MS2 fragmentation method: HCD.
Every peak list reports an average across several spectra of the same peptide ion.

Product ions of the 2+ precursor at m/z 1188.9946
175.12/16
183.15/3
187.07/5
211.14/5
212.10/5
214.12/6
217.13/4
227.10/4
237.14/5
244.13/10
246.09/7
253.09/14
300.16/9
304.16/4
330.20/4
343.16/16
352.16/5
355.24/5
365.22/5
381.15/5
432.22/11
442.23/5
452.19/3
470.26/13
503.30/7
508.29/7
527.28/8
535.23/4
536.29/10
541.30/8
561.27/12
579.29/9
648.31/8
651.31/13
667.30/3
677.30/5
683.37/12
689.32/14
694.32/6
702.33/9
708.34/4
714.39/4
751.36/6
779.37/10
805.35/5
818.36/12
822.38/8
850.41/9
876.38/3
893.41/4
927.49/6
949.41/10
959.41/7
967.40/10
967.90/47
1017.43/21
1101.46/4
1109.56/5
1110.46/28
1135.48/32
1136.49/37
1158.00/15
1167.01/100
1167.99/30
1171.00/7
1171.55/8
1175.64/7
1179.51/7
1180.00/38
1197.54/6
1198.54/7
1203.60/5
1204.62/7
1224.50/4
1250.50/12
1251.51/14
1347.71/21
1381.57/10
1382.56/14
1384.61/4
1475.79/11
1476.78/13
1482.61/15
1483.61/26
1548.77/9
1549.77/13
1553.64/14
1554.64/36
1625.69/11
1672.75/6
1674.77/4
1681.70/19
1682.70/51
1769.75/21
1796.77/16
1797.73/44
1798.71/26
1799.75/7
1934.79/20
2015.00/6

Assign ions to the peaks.
175.12 y1
300.16 b3
304.16 y2
432.22 y3
508.29 a5
536.29 b5
561.27 y4
651.31 b6
689.32 y5
708.34 b7
779.37 b8
818.36 y6
850.41 b9
949.41 y7
1179.51 b12-H2O
1180.00 parent-H2O^2+
1197.54 b12
1198.54 b12 13C
1798.71 b16-H2O

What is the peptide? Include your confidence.
IGEVHDGAATMDW(no2)MEQEQER
ID confidence: 0.99
Also possible: none

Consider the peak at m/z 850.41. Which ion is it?
m/z 850.41 corresponds to b9, i.e. the first 9 residues (IGEVHDGAA), charge 1+.